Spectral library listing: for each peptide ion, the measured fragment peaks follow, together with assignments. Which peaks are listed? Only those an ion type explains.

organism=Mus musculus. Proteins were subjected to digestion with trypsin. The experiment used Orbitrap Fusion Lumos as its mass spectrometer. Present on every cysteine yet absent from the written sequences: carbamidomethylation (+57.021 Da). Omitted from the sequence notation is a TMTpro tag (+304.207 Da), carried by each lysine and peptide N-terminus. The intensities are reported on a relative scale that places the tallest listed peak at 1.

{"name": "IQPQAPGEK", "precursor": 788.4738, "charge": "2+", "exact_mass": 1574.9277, "mz": [226.1202, 305.2176, 390.3051, 403.2376, 418.3011, 451.3231, 546.3570, 734.4408, 771.4723, 805.4858, 842.5176, 1030.5879], "abundance": [0.15, 0.30, 0.36, 0.16, 0.81, 0.17, 0.60, 1.00, 0.23, 0.26, 0.25, 0.25], "ann": ["int(QP)", "intact tag", "a(1)", "y(5)^2", "b(1)", "y(1)", "b(2)", "y(4)", "b(4)", "y(5)", "b(5)", "y(7)"]}
Confidence: firm, 99%

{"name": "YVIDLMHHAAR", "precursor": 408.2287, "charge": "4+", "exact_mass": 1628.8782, "mz": [104.0535, 110.0718, 136.0762, 158.0931, 175.1199, 181.1087, 201.1243, 209.1042, 227.6313, 229.1191, 241.1128, 246.1562, 247.1321, 269.1076, 275.1265, 280.1414, 296.1608, 305.2160, 317.1946, 342.2045, 361.6822, 382.1906, 406.1673, 418.2217, 437.2299, 440.2851, 454.2544, 468.2802, 475.7371, 497.2223, 532.2756, 539.3525, 567.3478, 574.2890, 591.3140, 705.3217, 722.3542, 835.4392, 950.4728], "abundance": [0.11, 0.63, 0.17, 0.02, 0.17, 0.02, 0.31, 0.09, 0.10, 0.16, 0.03, 0.07, 0.03, 0.07, 0.10, 0.03, 0.30, 0.24, 0.24, 0.04, 0.10, 0.02, 0.03, 0.06, 0.07, 0.35, 0.60, 1.00, 0.14, 0.04, 0.03, 0.07, 0.41, 0.04, 0.38, 0.03, 0.18, 0.03, 0.04], "ann": ["immonium M", "immonium H", "immonium Y", "y(1)-NH3", "y(1)", "int(HA-CO)", "int(ID-CO)", "int(HA)", "y(4)^2", "int(ID)", "int(MH-CO)", "y(2)", "int(HH-CO)", "int(MH)", "int(HH)", "int(HAA)", "y(5)^2", "intact tag", "y(3)", "int(IDL)", "y(6)^2", "int(LMH)", "int(MHH)", "y(7)^2", "y(4)-NH3", "a(1)", "y(4)", "b(1)", "y(8)^2", "int(DLMH)", "y(9)^2", "a(2)", "b(2)", "y(5)-NH3", "y(5)", "y(6)-NH3", "y(6)", "y(7)", "y(8)"]}
Confidence: firm, 99%

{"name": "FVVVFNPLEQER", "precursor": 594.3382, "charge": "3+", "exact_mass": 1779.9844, "mz": [120.0818, 551.3524, 561.2634, 650.4248, 674.3502, 749.5002, 771.4020], "abundance": [1.00, 0.59, 0.31, 0.99, 0.34, 0.50, 0.68], "ann": ["immonium F", "b(2)", "y(4)", "b(3)", "y(5)", "b(4)", "y(6)"]}
Confidence: firm, 99%

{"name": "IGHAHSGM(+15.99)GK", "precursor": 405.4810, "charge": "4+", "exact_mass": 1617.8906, "mz": [110.0718, 181.1099, 195.0897, 209.1039, 225.1005, 226.1654, 266.1254, 274.1635, 282.1235, 296.1345, 303.1768, 305.2160, 306.6945, 342.2136, 390.3045, 401.7408, 410.7434, 418.2999, 445.2548, 451.3227, 454.2574, 473.7652, 475.3222, 482.7711, 508.3438, 584.3891, 612.3806, 648.4011, 683.4183, 735.4330], "abundance": [0.58, 0.04, 0.02, 0.06, 0.02, 0.03, 0.01, 0.05, 0.02, 0.02, 0.02, 1.00, 0.06, 0.02, 0.04, 0.01, 0.09, 0.07, 0.04, 0.12, 0.02, 0.07, 0.19, 0.08, 0.19, 0.05, 0.11, 0.02, 0.14, 0.04], "ann": ["immonium H", "int(HA-CO)", "int(GH)", "int(HA)", "int(HS)", "y(1)^2", "int(GHA)", "b(5)^3", "int(HSG)", "int(AHS)", "b(6)^3", "intact tag", "b(3)^2", "b(4)^2", "a(1)", "b(5)-H2O^2", "b(5)^2", "b(1)", "b(6)-H2O^2", "y(1)", "b(6)^2", "b(7)-H2O^2", "b(2)", "b(7)^2", "y(2)", "a(3)", "b(3)", "y(4)-CH4SO", "b(4)", "y(5)-CH4SO"]}
Confidence: firm, 99%

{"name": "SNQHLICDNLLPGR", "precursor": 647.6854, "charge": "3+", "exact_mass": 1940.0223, "mz": [101.0712, 110.0717, 175.1199, 251.1523, 305.2161, 312.1682, 329.1932, 386.2091, 390.1077, 392.2469, 442.2788, 442.7513, 503.1967, 506.2917, 634.3508, 669.4085, 771.4103, 784.4381, 944.4710, 1057.5496, 1170.6257], "abundance": [0.03, 1.00, 0.12, 0.04, 0.11, 0.09, 0.19, 0.28, 0.05, 0.07, 0.05, 0.07, 0.06, 0.12, 0.76, 0.21, 0.07, 0.06, 0.28, 0.22, 0.14], "ann": ["immonium Q", "immonium H", "y(1)", "int(HL)", "intact tag", "y(3)-NH3", "y(3)", "b(4)^2", "int(CDN)", "b(1)", "y(4)", "b(5)^2", "int(ICDN)", "b(2)", "b(3)", "y(6)", "b(4)", "y(7)", "y(8)", "y(9)", "y(10)"]}
Confidence: firm, 99%